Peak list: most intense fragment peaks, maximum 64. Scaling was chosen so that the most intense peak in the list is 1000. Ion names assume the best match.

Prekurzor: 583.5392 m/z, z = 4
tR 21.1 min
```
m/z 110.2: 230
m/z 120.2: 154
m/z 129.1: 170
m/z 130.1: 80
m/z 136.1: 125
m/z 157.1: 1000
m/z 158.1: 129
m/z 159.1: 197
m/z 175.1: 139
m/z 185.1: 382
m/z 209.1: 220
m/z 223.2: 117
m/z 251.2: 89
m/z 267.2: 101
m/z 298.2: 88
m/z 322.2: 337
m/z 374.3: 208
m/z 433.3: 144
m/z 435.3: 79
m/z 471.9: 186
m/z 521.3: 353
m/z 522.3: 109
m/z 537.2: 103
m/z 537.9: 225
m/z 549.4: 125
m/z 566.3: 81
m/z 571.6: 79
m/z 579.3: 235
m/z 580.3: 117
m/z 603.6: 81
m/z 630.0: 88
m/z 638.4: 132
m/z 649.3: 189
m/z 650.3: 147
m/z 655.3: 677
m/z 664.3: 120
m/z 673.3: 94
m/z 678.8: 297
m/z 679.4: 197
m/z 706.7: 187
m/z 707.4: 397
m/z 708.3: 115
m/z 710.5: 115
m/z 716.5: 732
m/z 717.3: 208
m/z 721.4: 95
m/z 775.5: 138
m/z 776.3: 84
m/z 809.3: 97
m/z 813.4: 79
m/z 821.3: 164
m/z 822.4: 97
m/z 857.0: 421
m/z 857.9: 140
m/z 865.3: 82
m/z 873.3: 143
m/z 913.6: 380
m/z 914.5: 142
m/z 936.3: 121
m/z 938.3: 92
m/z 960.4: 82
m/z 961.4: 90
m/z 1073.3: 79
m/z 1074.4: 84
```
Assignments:
mz,ion
175.1,y1
374.3,y3
521.3,y4
707.4,y5
821.3,y6
936.3,y7
1073.3,y8
537.2,y8++
638.4,y10++
706.7,y11++
471.9,y11+++
775.5,y12++
857.0,y13++
571.6,y13+++
913.6,y14++
655.3,y15+++
716.5,y17+++
185.1,b2
298.2,b3
630.0,b11++
157.1,a2 or y1-H2O
579.3,precursor-H2O++++
110.2,H immonium
120.2,F immonium
136.1,Y immonium
159.1,W immonium
522.3,y4 isotope
708.3,y5 isotope
822.4,y6 isotope
Assignment: AILAHIYHHAMHDNWFQAR (confidence 0.99)
Mods: none | Molecular formula: C107H151N33O25S | Theoretical neutral mass: 2330.1280 Da | Precursor mass error: -0.1 ppm | Explained intensity: 61% | Cleavages seen: 15 of 18 | Organism: Drosophila melanogaster | Observed mass: 2330.128 Da | Order taken from the database: A1-I2, A10-M11, Q17-A18

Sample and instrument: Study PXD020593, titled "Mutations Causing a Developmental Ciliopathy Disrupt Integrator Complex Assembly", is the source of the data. Species in the dataset: Drosophila melanogaster and Homo sapiens. Digest: trypsin. Tandem mass spectra were obtained on Orbitrap Fusion. Fragment masses are of low resolution, good to about 0.5 m/z.